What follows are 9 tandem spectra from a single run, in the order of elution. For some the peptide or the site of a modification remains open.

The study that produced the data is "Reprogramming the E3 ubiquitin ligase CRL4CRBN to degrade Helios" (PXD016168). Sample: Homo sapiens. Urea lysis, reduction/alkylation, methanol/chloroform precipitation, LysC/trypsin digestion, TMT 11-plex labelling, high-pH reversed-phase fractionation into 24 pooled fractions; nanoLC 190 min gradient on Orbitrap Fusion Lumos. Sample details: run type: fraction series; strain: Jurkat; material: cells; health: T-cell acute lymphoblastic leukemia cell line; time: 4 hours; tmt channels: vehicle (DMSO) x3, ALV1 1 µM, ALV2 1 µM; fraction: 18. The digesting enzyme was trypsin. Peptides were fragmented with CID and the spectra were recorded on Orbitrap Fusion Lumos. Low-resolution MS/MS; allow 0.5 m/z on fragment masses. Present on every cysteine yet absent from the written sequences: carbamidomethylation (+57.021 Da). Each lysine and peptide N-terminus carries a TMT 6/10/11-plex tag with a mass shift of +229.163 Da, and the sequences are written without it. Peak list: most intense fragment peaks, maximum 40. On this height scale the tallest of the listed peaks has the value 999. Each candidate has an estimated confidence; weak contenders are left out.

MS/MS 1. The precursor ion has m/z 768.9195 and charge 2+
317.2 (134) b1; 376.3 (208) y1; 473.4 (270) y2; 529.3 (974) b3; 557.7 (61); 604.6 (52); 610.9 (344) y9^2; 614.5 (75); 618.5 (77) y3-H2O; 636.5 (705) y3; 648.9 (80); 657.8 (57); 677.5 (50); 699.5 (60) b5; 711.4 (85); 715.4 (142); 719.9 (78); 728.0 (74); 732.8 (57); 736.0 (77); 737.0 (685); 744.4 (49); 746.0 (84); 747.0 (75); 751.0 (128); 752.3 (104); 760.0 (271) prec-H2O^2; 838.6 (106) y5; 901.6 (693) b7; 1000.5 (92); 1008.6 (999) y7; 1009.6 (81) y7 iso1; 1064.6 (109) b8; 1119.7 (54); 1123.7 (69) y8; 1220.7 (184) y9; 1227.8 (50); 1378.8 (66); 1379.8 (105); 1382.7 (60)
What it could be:
  SPN[Deamidated]GISDYPK (99%)
Calculated mass: 1535.8237 Da
Explained intensity: 68%
Cleavages seen: 7 of 9
Order not fixed by the main ion series: G4-I5, S6-D7

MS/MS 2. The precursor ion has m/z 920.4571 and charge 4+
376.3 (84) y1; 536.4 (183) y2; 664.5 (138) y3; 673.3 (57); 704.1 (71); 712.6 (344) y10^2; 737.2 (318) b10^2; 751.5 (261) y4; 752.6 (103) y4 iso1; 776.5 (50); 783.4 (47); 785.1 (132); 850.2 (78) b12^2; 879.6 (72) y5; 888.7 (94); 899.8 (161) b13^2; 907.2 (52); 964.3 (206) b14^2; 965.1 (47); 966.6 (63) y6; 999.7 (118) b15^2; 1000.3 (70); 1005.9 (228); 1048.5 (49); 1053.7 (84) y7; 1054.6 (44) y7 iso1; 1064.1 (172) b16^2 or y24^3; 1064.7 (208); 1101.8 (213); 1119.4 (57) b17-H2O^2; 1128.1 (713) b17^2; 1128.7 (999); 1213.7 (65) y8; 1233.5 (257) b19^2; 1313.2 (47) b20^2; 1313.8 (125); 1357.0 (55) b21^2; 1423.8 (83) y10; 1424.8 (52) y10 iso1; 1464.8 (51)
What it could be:
  STANGPDKNEPEVEAEQPLCSSQSQCK isolated at M+1 (95%)
Calculated mass: 3676.7917 Da
Explained intensity: 60%
Cleavages seen: 14 of 26
Order not fixed by the main ion series: S1-E10, P11-E12, E16-Q17, P18-L19

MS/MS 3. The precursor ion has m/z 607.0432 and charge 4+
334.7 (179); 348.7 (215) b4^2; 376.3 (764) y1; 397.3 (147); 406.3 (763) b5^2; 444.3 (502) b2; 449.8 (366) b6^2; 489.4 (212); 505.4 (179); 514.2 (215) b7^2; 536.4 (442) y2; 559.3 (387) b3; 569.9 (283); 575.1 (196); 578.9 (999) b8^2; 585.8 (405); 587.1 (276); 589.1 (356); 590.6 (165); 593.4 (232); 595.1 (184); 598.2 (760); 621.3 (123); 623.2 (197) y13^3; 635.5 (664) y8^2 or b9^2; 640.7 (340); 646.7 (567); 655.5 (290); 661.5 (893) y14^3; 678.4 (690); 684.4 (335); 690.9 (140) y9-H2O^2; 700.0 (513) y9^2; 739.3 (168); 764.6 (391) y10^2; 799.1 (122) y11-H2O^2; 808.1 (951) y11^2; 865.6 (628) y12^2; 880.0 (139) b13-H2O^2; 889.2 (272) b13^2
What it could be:
  VDDHDSEEICLD[Dehydrated]HLCK (75%)

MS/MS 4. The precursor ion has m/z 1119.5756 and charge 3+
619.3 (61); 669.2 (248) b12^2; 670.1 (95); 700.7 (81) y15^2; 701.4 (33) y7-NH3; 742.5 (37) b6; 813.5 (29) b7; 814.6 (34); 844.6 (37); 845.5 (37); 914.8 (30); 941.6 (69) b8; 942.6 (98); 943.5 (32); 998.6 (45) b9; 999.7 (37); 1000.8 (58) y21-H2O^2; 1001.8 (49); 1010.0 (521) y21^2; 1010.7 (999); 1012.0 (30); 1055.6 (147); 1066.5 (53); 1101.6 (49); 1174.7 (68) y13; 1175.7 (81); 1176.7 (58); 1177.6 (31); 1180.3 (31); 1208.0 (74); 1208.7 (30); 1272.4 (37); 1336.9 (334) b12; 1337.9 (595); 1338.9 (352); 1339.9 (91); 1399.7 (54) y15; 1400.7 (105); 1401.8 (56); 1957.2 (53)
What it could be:
  DLAAAAAQGPQLPPPQAQPQPSGTGGGVSGQDR isolated at M+3 (70%)
  DLAAAAAQGPQLPPPQAQPQPSGTGGGVSGQ[Deamidated]DR isolated at M+2 (5%)
  DLAAAAAQGPQLPPPQ[Deamidated]AQPQPSGTGGGVSGQDR isolated at M+2 (5%)
Deamidation and a 13C precursor both add about 1 Da.

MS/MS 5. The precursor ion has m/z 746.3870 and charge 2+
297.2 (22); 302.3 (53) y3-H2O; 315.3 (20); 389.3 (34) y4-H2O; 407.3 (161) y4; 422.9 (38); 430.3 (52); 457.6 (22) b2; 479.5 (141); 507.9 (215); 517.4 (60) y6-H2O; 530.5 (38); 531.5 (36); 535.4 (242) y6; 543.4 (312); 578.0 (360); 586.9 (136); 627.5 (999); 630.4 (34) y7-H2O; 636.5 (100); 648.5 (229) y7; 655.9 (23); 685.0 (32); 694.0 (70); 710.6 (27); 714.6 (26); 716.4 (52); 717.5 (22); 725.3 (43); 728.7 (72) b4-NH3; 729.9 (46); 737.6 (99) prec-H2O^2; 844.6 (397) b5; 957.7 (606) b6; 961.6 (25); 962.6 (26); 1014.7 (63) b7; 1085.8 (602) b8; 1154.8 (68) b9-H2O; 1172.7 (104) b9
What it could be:
  LNCQVIGASVDS (99%)
Calculated mass: 1490.7602 Da
Explained intensity: 50%
Cleavages seen: 6 of 11
Order not fixed by the main ion series: L1-N2, C3-V5, V10-S12

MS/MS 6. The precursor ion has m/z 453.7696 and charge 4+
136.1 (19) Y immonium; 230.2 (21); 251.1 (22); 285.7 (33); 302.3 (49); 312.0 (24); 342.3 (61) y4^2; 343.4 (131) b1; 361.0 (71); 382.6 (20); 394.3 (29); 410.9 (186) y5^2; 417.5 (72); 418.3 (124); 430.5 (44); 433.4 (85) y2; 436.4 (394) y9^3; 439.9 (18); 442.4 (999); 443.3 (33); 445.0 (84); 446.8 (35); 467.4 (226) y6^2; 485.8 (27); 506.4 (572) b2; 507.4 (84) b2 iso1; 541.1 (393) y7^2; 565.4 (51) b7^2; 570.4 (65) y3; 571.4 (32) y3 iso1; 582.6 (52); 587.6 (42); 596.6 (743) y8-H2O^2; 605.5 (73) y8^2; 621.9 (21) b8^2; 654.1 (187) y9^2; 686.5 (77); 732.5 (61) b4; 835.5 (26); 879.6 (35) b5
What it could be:
  IYPT[Formyl]FLHLHGK (90%)
Calculated mass: 1811.0500 Da
Explained intensity: 64%
Cleavages seen: 9 of 10
Order not fixed by the main ion series: G10-K11

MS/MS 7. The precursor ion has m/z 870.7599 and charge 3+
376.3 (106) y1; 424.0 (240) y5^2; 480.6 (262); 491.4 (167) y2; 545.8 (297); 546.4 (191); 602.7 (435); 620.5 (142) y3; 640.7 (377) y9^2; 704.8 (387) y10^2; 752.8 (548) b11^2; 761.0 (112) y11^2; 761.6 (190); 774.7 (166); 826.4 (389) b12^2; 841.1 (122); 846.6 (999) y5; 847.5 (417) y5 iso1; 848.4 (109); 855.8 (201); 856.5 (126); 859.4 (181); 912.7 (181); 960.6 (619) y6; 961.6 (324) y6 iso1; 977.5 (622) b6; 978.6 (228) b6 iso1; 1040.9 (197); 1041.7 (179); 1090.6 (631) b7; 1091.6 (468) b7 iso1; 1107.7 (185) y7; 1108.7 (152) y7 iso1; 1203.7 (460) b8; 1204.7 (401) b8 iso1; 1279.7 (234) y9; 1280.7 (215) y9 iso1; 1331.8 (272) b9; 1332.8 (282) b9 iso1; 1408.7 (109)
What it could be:
  MEEQTEILQN[Deamidated]GFNPEEDK (85%)
Calculated mass: 2609.2573 Da
Explained intensity: 75%
Cleavages seen: 10 of 17
Order not fixed by the main ion series: M1-E6, N10-G11, P14-E15

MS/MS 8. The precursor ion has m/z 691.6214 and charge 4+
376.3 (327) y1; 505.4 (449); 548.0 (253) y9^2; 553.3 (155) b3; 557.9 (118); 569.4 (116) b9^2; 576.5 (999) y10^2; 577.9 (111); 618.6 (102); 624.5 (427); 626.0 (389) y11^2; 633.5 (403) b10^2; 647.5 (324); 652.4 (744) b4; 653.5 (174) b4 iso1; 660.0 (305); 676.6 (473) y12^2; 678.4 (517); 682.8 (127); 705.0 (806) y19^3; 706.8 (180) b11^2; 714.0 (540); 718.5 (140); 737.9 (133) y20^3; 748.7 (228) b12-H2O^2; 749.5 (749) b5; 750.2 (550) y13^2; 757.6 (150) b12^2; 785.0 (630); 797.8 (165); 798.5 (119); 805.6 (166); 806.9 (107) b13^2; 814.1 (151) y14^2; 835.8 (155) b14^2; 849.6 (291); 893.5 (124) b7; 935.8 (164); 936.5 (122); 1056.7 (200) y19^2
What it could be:
  GQ[Deamidated]HVPGSPFQFTVGPLGEGGAHK (95%)
Calculated mass: 2762.4546 Da
Explained intensity: 61%
Cleavages seen: 11 of 22
Order not fixed by the main ion series: G1-H3, G6-S7, P8-F9, P15-H22

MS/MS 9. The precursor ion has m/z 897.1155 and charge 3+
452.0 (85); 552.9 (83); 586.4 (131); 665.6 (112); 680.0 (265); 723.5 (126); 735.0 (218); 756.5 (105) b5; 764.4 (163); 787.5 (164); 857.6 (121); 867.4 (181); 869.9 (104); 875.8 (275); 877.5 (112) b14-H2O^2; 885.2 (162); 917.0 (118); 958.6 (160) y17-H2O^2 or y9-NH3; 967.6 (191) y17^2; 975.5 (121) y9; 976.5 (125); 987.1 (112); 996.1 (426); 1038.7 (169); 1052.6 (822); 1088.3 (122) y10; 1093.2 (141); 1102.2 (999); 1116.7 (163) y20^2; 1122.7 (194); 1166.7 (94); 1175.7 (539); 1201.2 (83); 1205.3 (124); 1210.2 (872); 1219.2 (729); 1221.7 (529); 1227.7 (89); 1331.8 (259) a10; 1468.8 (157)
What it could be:
  Q[Deamidated]VLGQM[Oxidation]VIDEELLGDGHSYSPR (35%)
  QVLGQ[Deamidated]M[Oxidation]VIDEELLGDGHSYSPR (35%)
Positional isomers that this scan does not fully resolve.